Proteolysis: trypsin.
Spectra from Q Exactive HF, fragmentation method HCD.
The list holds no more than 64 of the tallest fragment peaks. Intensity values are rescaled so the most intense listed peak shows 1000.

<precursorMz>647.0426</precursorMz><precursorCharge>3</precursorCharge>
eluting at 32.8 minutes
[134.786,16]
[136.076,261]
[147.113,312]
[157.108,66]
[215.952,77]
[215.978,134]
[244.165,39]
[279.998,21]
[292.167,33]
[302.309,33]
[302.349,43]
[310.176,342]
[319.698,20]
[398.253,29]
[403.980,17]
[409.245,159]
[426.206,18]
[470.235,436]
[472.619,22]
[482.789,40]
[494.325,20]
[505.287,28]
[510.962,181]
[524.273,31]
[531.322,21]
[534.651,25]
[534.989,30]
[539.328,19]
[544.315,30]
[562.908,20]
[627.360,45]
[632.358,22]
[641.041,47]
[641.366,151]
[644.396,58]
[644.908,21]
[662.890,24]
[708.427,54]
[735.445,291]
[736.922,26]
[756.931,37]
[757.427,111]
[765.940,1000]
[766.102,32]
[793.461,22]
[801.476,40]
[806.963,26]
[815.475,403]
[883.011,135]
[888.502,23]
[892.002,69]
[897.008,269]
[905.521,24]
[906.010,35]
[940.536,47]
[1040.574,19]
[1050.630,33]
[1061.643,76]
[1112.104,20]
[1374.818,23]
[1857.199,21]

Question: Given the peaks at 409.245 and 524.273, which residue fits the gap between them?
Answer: That is a gap of 115.028, so it matches aspartate (D) (residue mass 115.027).

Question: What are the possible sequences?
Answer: RPTDKPLRLPIQDVYK
Certainty: 0.99

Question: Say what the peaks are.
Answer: 765.940 [b13++], 470.235 [b4+], 815.475 [b14++], 310.176 [y2+], 147.113 [y1+], 735.445 [y12++], 897.008 [b15++], 136.076 [imm(Y)], 409.245 [y3+], 641.366 [parent-NH3+++], 883.011 [y15-H2O++], 757.427 [b13-NH3++], 892.002 [y15++], 644.396 [b11++], 708.427 [b12++], 641.041 [parent-H2O+++], 482.789 [b8++], 756.931 [b13-H2O++], 292.167 [y2-H2O+], 524.273 [y4+], 806.963 [b14-NH3++], 662.890 [y11-NH3++], 888.502 [b15-NH3++], 539.328 [b9++]